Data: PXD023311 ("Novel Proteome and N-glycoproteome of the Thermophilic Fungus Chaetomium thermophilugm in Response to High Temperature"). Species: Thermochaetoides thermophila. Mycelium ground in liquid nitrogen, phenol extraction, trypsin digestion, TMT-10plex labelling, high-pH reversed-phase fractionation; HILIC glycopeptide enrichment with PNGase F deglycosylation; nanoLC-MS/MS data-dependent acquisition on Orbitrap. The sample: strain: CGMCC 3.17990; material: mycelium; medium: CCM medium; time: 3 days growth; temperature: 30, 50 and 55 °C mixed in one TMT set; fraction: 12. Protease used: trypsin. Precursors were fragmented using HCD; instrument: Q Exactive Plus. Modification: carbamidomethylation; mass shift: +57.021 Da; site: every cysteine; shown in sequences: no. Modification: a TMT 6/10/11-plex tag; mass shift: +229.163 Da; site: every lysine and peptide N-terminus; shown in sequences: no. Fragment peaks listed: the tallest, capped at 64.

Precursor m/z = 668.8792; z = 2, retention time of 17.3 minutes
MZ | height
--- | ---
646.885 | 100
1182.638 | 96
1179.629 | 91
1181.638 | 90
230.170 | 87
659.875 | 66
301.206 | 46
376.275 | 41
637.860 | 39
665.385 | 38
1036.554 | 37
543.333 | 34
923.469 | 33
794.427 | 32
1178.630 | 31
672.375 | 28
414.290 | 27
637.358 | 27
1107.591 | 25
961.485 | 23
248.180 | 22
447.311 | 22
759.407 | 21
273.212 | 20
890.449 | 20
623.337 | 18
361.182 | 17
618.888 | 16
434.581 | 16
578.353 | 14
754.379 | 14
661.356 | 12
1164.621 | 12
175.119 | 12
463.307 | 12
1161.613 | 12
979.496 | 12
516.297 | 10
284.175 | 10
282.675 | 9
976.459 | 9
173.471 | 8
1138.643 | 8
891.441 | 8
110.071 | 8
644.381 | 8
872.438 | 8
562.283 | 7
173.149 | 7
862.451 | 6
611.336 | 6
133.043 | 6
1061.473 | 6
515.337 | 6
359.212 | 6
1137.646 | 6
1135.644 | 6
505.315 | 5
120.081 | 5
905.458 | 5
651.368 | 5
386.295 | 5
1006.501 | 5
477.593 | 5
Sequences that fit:
* ALEESMAK [confident]
Mods: only the fixed ones
Calculated mass: 1335.7474 Da
Matched intensity: 43%
Cleavages seen: 7 of 7
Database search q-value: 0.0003
Neutral mass: 1335.744 Da
Residues whose order the peaks leave open: none
Annotated peaks: 230.170 (intact tag); 273.212 (a1); 301.206 (b1); 376.275 (y1); 386.295 (a2); 414.290 (b2); 447.311 (y2); 515.337 (a3); 543.333 (b3); 578.353 (y3); 644.381 (a4); 659.875 (parent-H2O++); 665.385 (y4); 672.375 (b4); 759.407 (b5); 794.427 (y5); 862.451 (a6); 872.438 (b6-H2O); 890.449 (b6); 905.458 (y6-H2O); 923.469 (y6); 961.485 (b7); 1036.554 (y7)